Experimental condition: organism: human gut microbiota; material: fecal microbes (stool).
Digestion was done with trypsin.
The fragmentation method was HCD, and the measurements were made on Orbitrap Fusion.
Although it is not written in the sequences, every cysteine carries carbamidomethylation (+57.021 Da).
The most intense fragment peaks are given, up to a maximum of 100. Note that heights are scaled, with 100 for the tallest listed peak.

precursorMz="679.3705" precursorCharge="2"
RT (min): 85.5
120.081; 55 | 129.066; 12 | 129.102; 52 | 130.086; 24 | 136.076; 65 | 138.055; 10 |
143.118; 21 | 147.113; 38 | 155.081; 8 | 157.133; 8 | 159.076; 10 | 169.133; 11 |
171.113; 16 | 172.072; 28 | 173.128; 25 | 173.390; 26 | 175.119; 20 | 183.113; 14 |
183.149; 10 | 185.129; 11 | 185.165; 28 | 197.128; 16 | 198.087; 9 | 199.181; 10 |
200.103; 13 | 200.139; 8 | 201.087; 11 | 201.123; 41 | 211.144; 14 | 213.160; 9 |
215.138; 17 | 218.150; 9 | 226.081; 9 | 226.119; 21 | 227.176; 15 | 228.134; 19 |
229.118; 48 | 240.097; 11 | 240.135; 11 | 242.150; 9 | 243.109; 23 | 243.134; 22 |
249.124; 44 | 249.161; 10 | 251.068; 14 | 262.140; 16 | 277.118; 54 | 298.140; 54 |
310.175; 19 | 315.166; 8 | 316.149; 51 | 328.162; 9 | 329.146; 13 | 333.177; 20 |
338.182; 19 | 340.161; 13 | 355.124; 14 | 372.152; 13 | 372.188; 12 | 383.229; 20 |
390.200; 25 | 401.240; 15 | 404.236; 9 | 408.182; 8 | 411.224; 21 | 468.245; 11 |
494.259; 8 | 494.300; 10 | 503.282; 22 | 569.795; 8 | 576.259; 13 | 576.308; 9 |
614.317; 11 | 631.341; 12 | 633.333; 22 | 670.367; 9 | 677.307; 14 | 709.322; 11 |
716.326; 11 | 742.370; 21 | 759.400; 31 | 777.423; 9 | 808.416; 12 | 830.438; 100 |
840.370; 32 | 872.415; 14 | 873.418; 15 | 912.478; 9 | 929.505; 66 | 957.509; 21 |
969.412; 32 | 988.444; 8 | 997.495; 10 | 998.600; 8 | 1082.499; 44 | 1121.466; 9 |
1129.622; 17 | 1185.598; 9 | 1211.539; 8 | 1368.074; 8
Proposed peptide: LDSLVAQQLQS[+27.9949]K (90%)
Chemical formula: C58H100N16O21 | Monoisotopic mass: 1356.7249 Da | Explained intensity: 35% | Cleavages seen: 10 of 11 | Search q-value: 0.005 | Order not fixed by the main ion series: L1-D2
Ion assignments:
m/z 129.102: y1-H2O
m/z 130.086: y1-NH3
m/z 147.113: y1
m/z 201.123: a2
m/z 229.118: b2
m/z 262.140: y2
m/z 298.140: b3-H2O
m/z 316.149: b3
m/z 328.162: int. AQQ
m/z 372.188: y3-H2O
m/z 390.200: y3
m/z 411.224: b4-H2O
m/z 503.282: y4
m/z 614.317: y5-NH3
m/z 631.341: y5
m/z 670.367: precursor-H2O++
m/z 742.370: y6-NH3
m/z 759.400: y6
m/z 830.438: y7
m/z 912.478: y8-NH3
m/z 929.505: y8
m/z 1129.622: y10